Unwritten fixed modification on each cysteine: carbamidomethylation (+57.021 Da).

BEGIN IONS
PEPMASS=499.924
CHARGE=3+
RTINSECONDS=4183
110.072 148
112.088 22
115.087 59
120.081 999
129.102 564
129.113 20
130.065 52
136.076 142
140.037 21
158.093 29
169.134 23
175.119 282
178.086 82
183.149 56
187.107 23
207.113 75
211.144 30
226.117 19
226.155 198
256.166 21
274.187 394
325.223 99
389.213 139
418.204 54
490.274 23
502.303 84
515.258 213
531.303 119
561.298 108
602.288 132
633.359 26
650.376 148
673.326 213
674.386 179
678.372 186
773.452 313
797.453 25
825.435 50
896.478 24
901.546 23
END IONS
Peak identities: 120.081 [imm(F)]; 175.119 [y1+]; 515.258 [y4+]; 673.326 [y6+]; 678.372 [b5+]; 650.376 [a5+]; 602.288 [y5+]; 531.303 [b4+]; 418.204 [y3+]; 825.435 [b6+]; 158.093 [y1-NH3+]; 896.478 [b7+]; 112.088 [imm(R-NH3)]; 129.113 [imm(R)]; 226.117 [internal-PQ]
Peptide: FRLNFFASPQDR, 99%
Modified residues: none; Formula: C69H100N20O18; Calculated monoisotopic mass: 1496.7524 Da; Bond coverage: 7 of 11; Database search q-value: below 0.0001; Measured neutral mass: 1496.750 Da; Order taken from the database: F1-N4, Q10-D11

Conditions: Source organism: Microbacterium sp. The sample: strain: HG3. Digestion protease: trypsin. These spectra were measured on Q Exactive HF.